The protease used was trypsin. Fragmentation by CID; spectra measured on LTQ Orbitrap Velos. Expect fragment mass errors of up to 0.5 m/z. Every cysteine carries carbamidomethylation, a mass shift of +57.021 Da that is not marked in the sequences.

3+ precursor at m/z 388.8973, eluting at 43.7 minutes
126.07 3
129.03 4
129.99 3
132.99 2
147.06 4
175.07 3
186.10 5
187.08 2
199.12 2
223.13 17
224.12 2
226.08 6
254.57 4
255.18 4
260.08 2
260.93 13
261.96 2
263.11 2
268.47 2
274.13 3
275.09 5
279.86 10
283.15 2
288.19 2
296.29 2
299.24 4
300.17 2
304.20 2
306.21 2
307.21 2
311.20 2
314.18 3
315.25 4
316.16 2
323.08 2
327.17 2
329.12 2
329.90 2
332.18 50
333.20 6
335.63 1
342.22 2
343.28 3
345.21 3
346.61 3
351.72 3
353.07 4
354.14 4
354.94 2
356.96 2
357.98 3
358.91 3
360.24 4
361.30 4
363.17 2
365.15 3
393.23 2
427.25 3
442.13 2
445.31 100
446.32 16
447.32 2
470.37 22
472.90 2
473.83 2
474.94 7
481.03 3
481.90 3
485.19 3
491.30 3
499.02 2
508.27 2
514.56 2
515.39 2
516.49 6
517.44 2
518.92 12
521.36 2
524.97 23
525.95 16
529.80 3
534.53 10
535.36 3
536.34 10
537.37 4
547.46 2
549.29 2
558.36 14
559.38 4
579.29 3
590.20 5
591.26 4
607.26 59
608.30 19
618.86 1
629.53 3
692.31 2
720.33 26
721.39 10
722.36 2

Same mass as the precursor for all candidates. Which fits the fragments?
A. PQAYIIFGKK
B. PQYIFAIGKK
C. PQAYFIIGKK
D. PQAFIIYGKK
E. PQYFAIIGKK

E - PQYFAIIGKK.

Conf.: secure, 99%
Ion assignments: 147.06 (y1 +K); 275.09 (y2 +K); 332.18 (y3 +G); 445.31 (y4 +I); 223.13 (y4^2+); 558.36 (y5 +I); 279.86 (y5^2+); 470.37 (y8^2+ +YFA); 534.53 (y9^2+ +Q); 226.08 (b2 +PQ); 536.34 (b4 +YF); 607.26 (b5 +A); 720.33 (b6 +I); 446.32 (y4 isotope); 537.37 (b4 isotope); 559.38 (y5 isotope); 608.30 (b5 isotope); 721.39 (b6 isotope)